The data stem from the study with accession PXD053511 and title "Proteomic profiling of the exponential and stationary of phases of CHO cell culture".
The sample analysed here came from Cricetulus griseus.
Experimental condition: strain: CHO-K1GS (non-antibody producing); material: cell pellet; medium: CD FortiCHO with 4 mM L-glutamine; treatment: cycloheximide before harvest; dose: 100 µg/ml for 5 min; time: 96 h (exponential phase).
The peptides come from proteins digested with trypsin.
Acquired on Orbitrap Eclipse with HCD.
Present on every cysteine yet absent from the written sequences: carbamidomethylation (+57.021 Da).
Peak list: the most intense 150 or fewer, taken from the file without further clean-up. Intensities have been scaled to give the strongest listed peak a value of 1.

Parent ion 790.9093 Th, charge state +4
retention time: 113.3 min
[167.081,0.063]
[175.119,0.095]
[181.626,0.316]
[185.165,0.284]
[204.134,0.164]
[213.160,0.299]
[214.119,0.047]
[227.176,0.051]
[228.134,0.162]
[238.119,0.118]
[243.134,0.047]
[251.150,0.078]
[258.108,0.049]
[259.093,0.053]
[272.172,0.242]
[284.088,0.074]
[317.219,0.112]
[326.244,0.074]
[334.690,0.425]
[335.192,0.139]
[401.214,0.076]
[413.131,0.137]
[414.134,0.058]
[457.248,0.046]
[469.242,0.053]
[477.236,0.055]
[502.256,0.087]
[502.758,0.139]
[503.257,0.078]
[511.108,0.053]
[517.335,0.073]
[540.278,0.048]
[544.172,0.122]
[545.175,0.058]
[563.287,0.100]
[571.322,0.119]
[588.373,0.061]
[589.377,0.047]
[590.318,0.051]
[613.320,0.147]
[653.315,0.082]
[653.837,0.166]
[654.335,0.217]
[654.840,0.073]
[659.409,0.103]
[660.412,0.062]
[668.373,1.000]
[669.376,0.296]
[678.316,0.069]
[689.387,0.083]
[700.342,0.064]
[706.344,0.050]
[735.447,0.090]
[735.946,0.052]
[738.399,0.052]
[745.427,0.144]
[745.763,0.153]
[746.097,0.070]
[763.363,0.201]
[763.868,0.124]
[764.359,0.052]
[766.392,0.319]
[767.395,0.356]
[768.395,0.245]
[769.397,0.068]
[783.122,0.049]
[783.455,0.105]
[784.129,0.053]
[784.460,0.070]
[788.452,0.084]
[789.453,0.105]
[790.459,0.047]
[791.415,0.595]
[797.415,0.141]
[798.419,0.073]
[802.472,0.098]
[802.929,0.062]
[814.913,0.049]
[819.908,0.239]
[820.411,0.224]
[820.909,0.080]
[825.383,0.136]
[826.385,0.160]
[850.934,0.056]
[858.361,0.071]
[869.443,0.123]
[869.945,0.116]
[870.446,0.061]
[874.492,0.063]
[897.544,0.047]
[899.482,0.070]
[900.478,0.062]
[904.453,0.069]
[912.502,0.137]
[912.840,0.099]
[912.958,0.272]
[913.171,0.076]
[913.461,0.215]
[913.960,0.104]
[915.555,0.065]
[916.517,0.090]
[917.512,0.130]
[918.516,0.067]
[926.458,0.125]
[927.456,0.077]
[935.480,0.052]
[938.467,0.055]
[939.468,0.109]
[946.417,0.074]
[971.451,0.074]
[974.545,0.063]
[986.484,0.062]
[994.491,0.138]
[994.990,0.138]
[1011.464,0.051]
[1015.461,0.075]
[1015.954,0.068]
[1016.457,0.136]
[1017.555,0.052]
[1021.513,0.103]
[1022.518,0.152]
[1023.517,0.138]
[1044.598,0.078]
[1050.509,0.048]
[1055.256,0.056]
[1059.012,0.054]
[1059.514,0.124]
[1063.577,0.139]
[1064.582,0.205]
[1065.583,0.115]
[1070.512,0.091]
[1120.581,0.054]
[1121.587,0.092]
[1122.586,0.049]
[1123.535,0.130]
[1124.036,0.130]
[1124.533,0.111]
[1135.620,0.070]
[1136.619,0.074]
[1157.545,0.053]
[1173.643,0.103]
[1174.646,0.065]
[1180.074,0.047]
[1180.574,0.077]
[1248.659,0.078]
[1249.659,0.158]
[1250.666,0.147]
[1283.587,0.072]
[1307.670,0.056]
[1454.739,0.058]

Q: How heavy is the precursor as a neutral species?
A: A neutral mass of 3159.608 Da follows from (m/z − 1.00728) × 4.

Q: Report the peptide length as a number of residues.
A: Residues: 27.

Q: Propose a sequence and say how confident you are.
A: IVLFDTLLEEYSVLNKDNQEEPGLEPR
Estimated confidence: very strong

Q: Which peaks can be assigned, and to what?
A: 175.119 y1, 185.165 a2, 213.160 b2, 272.172 y2, 326.244 b3, 334.690 y6^2, 335.192 y6^2 isotope, 401.214 y3, 477.236 int LFDT, 571.322 y5, 668.373 y6, 669.376 y6 isotope, 689.387 b6, 706.344 y12^2, 763.363 y13^2, 763.868 y13^2 isotope, 797.415 y7, 798.419 y7 isotope, 802.472 b7, 819.908 y14^2, 820.411 y14^2 isotope, 820.909 y14^2 2nd isotope, 869.443 y15^2, 869.945 y15^2 isotope, 870.446 y15^2 2nd isotope, 897.544 b8-18, 904.453 y16-17^2, 912.958 y16^2, 913.461 y16^2 isotope, 913.960 y16^2 2nd isotope, 915.555 b8, 926.458 y8, 927.456 y8 isotope, 994.491 y17^2, 994.990 y17^2 isotope, 1044.598 b9, 1059.012 y18^2, 1059.514 y18^2 isotope, 1123.535 y19^2, 1124.036 y19^2 isotope, 1124.533 y19^2 2nd isotope, 1173.643 b10, 1174.646 b10 isotope, 1180.074 y20^2, 1180.574 y20^2 isotope, 1283.587 y11
Apparently also in the isolation window: HLVMGDIPSAVNAFQEAASLLGK (3+, m/z 790.08): 204.134 y2, 251.150 b2, 317.219 y3, 517.335 y5, 588.373 y6, 659.409 y7, 766.392 b7, 788.452 y8, 916.517 y9, 1021.513 b10, 1063.577 y10, 1120.581 b11, 1248.659 y12